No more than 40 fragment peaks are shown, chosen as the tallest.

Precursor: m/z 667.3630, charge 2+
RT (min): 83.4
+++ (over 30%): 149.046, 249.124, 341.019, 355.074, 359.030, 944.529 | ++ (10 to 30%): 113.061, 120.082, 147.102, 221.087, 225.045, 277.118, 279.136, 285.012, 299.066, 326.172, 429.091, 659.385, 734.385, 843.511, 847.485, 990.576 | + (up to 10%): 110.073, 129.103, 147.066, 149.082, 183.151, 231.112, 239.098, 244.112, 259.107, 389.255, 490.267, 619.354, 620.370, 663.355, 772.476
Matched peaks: 389.255 is y3 +LTR; 619.354 is y5 +VM; 734.385 is y6 +D; 847.485 is y7 +L; 944.529 is y8 +P; 277.118 is b2 +EF; 259.107 is b2-H2O; 249.124 is a2; 326.172 is internal PLD; 120.082 is immonium F
Putative IDs:
* EFIPLDVMLTR (99%)
PTMs: none | Formula: C61H100N14O17S | Explained intensity: 28% | Cleavages seen: 6 of 10 | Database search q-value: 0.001 | From protein: ABC1 family protein MCP2 (MCP2, Q06567) | Residues: 218-228 | Organism: Saccharomyces cerevisiae | Observed mass: 1332.711 Da | Order not fixed by the main ion series: E1-F2, V7-M8, L9-R11

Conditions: The sample analysed here came from Saccharomyces cerevisiae. Proteolysis was carried out with trypsin. Fragmentation by HCD.